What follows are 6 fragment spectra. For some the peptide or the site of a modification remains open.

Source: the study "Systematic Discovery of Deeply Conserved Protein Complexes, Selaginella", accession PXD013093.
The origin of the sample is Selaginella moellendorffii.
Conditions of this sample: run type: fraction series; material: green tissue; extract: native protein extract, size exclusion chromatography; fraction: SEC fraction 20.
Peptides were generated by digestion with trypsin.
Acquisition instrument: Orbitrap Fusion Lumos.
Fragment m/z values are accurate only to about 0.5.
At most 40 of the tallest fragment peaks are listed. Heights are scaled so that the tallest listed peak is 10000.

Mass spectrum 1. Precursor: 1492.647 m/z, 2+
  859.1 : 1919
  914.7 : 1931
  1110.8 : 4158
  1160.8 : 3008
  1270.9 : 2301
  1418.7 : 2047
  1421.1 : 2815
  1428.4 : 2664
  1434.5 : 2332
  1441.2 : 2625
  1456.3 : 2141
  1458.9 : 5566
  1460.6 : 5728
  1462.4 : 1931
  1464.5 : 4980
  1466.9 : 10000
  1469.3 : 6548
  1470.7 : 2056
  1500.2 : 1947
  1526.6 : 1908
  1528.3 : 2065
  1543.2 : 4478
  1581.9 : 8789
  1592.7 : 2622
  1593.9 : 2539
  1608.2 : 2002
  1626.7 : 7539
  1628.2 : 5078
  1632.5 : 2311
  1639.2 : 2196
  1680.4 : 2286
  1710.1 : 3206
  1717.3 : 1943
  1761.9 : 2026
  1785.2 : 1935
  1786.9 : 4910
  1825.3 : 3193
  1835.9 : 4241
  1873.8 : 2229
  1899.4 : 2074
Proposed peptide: LSLEDDNEEDEGGDNNQEQLTTVYEK 0.60
Annotated peaks:
1110.8 y9
1466.9 y12
1581.9 y13
1639.2 y14
1160.8 b10
1632.5 b15

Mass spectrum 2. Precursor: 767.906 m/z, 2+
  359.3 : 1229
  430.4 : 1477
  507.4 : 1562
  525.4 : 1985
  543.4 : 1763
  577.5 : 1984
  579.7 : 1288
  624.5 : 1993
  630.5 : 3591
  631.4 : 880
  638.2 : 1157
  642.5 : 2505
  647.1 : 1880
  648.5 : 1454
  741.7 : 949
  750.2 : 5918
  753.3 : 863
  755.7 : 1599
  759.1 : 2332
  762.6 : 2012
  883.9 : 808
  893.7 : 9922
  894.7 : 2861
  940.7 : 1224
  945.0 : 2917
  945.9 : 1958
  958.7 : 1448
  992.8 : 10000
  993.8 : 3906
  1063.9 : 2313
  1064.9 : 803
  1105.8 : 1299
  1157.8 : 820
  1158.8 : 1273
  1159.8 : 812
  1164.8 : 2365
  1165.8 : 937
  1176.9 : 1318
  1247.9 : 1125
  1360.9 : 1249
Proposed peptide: ELQTAVMNAFAALR 0.99
Residues the ladder does not order: E1-L2
Annotated peaks:
359.3 y3
430.4 y4
577.5 y5
648.5 y6
762.6 y7
893.7 y8
992.8 y9
1063.9 y10
1164.8 y11
647.1 y12(2+)
543.4 b5
642.5 b6
958.7 b9
1105.8 b10
1176.9 b11
1247.9 b12
1360.9 b13
630.5 y6-H2O
638.2 y12-H2O(2+)
525.4 b5-H2O
624.5 b6-H2O
940.7 b9-H2O
1158.8 b11-H2O
759.1 prec-H2O(2+)
631.4 y6-H2O iso1
894.7 y8 iso1
993.8 y9 iso1
1064.9 y10 iso1
1165.8 y11 iso1

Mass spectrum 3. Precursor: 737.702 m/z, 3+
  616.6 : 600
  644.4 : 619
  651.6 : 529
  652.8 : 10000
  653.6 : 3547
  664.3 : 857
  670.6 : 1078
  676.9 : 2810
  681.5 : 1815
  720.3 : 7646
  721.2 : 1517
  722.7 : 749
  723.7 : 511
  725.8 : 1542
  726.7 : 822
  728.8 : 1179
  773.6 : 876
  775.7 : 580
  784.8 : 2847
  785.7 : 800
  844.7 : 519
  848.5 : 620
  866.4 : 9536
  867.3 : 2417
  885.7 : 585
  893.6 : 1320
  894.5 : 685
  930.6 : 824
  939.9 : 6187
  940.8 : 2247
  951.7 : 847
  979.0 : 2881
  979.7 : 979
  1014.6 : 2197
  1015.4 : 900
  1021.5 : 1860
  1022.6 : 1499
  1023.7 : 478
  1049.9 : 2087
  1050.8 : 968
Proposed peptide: LGYFYEPRPDEPMVSGVVR 0.90
Protein match: Legume lectin domain-containing protein (SELMODRAFT_415370, D8RVX0) | Protein's organism: Selaginella moellendorffii | Residues the ladder does not order: P7-R19
Annotated peaks:
720.3 y13(2+)
784.8 y14(2+)
866.4 y15(2+)
939.9 y16(2+)
1021.5 y17(2+)
1049.9 y18(2+)
644.4 b5

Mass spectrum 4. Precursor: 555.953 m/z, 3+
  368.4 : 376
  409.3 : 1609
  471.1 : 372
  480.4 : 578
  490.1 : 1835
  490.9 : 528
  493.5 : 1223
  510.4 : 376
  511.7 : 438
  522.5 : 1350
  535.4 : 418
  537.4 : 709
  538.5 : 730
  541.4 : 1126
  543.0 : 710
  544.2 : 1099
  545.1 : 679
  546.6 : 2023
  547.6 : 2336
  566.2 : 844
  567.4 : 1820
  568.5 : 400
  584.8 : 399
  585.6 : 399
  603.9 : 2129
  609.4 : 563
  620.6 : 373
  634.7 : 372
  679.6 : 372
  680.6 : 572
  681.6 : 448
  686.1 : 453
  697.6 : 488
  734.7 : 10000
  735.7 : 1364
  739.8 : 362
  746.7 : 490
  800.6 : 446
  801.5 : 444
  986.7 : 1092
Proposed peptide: TPPLEDFWLSAPHR 0.99
Residues the ladder does not order: L4-E5, D6-F7, A11-H13
Annotated peaks:
480.4 y4
567.4 y5
680.6 y6
686.1 y11(2+)
734.7 y12(2+)
490.1 y12(3+)
522.5 y13(3+)
538.5 b5
800.6 b7
986.7 b8
746.7 b13(2+)
541.4 b9-H2O(2+)
510.4 a5
409.3 y3 or b4
568.5 y5 iso1

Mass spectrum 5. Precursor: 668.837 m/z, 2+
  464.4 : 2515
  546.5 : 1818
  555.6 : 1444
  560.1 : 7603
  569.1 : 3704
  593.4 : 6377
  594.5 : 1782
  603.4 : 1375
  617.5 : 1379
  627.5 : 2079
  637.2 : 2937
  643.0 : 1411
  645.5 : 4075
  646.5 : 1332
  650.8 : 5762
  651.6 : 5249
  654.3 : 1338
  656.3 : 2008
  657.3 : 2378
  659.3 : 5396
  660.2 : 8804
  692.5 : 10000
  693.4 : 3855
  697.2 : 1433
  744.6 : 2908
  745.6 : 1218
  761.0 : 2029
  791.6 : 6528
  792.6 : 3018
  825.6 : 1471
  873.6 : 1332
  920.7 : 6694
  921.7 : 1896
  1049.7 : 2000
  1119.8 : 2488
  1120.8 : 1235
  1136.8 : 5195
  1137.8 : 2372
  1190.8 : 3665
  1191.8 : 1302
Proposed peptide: LSSEEVVEM[+15.9949]VAK 0.99
Residues the ladder does not order: L1-S2, M9-V10
Annotated peaks:
464.4 y4
593.4 y5
692.5 y6
791.6 y7
920.7 y8
1049.7 y9
1136.8 y10
569.1 y10(2+)
546.5 b5
645.5 b6
744.6 b7
873.6 b8
1119.8 b10
1190.8 b11
627.5 b6-H2O
617.5 a6
660.2 prec-H2O(2+)
594.5 y5 iso1
646.5 b6 iso1
693.4 y6 iso1
745.6 b7 iso1
792.6 y7 iso1
921.7 y8 iso1
1120.8 b10 iso1
1137.8 y10 iso1
1191.8 b11 iso1

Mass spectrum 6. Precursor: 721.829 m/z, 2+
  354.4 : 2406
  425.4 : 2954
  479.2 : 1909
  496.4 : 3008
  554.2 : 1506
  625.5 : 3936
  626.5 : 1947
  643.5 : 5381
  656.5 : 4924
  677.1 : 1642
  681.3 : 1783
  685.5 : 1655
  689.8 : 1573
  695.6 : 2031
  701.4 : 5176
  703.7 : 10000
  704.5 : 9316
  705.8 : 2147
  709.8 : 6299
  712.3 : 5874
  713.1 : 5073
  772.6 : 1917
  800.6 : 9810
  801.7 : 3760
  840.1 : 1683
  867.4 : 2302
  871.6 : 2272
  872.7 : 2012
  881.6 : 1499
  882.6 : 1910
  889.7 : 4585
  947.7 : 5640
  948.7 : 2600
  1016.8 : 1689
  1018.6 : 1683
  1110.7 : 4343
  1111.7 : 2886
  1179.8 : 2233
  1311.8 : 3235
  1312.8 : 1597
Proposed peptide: [-17.0265]-QELAEM[+15.9949]VFYNSI 0.99
Residues the ladder does not order: Q1-L3, N10-S11
Annotated peaks:
496.4 y4
643.5 y5
889.7 y7
1018.6 y8
354.4 b3
425.4 b4
701.4 b6
800.6 b7
947.7 b8
1110.7 b9
1311.8 b11
625.5 y5-H2O
871.6 y7-H2O
772.6 a7
801.7 b7 iso1
948.7 b8 iso1
1111.7 b9 iso1
1312.8 b11 iso1